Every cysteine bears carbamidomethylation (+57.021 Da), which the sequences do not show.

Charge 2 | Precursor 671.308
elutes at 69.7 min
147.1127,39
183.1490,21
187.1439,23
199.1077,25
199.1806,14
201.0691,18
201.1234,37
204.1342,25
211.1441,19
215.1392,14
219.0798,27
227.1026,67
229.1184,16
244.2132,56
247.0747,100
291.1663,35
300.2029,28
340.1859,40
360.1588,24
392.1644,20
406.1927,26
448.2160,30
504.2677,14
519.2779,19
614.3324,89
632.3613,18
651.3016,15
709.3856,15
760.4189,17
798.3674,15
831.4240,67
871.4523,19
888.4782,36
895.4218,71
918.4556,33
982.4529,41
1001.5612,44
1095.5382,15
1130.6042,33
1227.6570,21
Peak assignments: 147.1127: y1 +K, 504.2677: y4 +LED, 651.3016: y5 +M(ox), 798.3674: y6 +F, 895.4218: y7 +P, 448.2160: y7^2, 982.4529: y8 +S, 1095.5382: y9 +L, 247.0747: b2 +MD, 360.1588: b3 +L, 831.4240: y7-64, 918.4556: y8-64, 219.0798: a2, 392.1644: int. PFM(ox)
Possible sequences:
#1 MDLSPFM(ox)LEDK (0.99)
PTMs: oxidation on M7
Calculated mass: 1340.5992 Da
Share of listed intensity explained: 40%
Bonds covered: 7 of 10
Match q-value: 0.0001
Source protein: Protein transport protein Sec24, putative (EHI_048310, A0A8U0WPL7)
Neutral mass: 1340.601 Da
Order taken from the database: M1-D2, L8-D10
Apparently also in the isolation window: IPEIQQLIDSGK/2 at m/z 670.87, with 204.1342: y2, 211.1441: b2, 291.1663: y3, 340.1859: b3, 406.1927: y4, 519.2779: y5, 632.3613: y6, 709.3856: b6, 760.4189: y7, 888.4782: y8, 1001.5612: y9, 1130.6042: y10, 1227.6570: y11

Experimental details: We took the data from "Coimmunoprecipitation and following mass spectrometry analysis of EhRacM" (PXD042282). The sample derives from Entamoeba histolytica HM-1:IMSS. The sample: strain: HM-1:IMSS; material: trophozoites; genotype: empty vector (pEhEx-HA mock); treatment: DSP crosslinking; medium: BIS medium; extract: anti-HA co-immunoprecipitation eluate. The proteins underwent trypsin digestion. The instrument used was Orbitrap Fusion Lumos.